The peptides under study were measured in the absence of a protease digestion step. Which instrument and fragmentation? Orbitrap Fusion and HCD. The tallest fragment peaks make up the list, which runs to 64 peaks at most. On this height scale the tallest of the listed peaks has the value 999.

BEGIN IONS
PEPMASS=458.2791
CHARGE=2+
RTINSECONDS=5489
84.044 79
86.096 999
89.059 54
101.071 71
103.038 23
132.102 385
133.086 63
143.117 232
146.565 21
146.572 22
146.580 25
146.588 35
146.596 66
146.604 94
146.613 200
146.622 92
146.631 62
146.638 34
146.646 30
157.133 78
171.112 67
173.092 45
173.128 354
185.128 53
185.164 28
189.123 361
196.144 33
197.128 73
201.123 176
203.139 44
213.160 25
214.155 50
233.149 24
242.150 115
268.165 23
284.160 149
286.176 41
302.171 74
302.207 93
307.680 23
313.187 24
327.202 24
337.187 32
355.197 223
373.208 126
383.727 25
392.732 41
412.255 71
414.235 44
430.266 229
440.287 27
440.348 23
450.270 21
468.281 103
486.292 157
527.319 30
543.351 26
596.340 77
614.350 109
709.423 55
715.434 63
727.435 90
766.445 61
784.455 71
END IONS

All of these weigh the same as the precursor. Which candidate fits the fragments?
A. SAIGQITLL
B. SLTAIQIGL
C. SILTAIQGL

B, namely SLTAIQIGL. How many b and y ions does each candidate match? 2 for A, 13 for B and 8 for C.

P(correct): 0.99
Interpreted peaks:
* 84.044 = Imm-Q-NH3
* 86.096 = Imm-L/I
* 101.071 = Imm-Q
* 132.102 = y1
* 157.133 = internal AI-CO
* 171.112 = y2-H2O
* 173.092 = internal TA
* 173.128 = a2
* 185.128 = internal AI
* 189.123 = y2
* 201.123 = b2
* 214.155 = internal IQ-CO
* 242.150 = internal IQ
* 268.165 = internal LTA-H2O
* 284.160 = b3-H2O
* 286.176 = internal LTA
* 302.171 = b3
* 302.207 = y3
* 313.187 = internal AIQ
* 355.197 = b4-H2O
* 373.208 = b4
* 412.255 = y4-H2O
* 414.235 = internal TAIQ
* 430.266 = y4
* 468.281 = b5-H2O
* 486.292 = b5
* 543.351 = y5
* 596.340 = b6-H2O
* 614.350 = b6
* 709.423 = b7-H2O
* 715.434 = y7
* 727.435 = b7
* 766.445 = b8-H2O
* 784.455 = b8